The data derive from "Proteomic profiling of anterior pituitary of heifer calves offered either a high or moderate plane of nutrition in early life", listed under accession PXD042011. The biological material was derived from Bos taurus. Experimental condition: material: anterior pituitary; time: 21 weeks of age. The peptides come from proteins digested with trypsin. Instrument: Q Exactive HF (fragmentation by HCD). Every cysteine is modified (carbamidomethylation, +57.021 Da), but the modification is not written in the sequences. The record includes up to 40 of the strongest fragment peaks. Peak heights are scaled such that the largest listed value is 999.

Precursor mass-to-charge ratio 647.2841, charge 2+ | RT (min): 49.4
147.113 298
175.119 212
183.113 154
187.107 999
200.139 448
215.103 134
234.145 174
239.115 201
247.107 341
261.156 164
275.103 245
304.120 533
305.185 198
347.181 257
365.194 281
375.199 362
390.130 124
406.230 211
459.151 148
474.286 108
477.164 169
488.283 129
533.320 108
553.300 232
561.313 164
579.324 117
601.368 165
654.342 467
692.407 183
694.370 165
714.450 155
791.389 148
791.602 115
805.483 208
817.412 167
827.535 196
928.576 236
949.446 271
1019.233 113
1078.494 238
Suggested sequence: (pyro)-QYDSYTFTASK, probability 0.99
Modified residues: cyclisation to pyroglutamate on the N-terminus
Molecular formula: C59H80N12O21
Error: -1.9 ppm
Intensity explained: 30%
Protein's organism: Bos taurus
Precursor neutral mass: 1292.554 Da
Residues the ladder does not order: Q1-Y2
Labelled peaks: 147.113 y1+, 234.145 y2+, 247.107 a2+, 275.103 b2+, 305.185 y3+, 390.130 b3+, 406.230 y4+, 459.151 b4-H2O+, 477.164 b4+, 553.300 y5+, 654.342 y6+, 817.412 y7+